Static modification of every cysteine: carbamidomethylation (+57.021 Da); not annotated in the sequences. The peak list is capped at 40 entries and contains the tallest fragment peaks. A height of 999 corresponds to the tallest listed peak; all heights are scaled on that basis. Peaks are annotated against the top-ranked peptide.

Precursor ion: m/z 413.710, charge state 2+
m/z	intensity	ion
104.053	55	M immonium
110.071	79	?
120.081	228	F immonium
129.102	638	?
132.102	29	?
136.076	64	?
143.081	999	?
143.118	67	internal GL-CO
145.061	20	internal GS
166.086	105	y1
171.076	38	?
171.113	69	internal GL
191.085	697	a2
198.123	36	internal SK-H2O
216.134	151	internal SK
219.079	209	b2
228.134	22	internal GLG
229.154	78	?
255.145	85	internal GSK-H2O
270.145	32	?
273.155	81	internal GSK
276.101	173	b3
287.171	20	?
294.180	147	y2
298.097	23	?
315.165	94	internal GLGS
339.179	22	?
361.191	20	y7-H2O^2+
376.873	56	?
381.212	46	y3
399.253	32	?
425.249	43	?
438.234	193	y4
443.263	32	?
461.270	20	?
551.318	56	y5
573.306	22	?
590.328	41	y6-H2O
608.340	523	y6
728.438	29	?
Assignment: SMGLGSKF (0.99)
Modifications: none | Molecular formula: C36H59N9O11S | Theoretical neutral mass: 825.4055 Da | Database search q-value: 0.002 | Order not fixed by the main ion series: S1-M2

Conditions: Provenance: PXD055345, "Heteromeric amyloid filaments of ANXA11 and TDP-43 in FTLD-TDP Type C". The sample was sourced from Homo sapiens. Sarkosyl-insoluble filaments were extracted from cortex of individuals with FTLD-TDP Type C and analysed by chymotryptic peptide mass spectrometry. The aim was to identify the proteins that make up the filaments, including ANXA11 together with TDP-43. Runs are STAGE-tip peptide fractions from two individuals. Experimental condition: material: prefrontal cortex, sarkosyl-insoluble filament extract; clinical group: FTLD-TDP type C; extract: sarkosyl-insoluble, chymotrypsin digest; fraction: 4. Enzyme used for proteolysis: chymotrypsin. The peptide ions were fragmented by HCD; the mass spectrometer was Q Exactive Plus.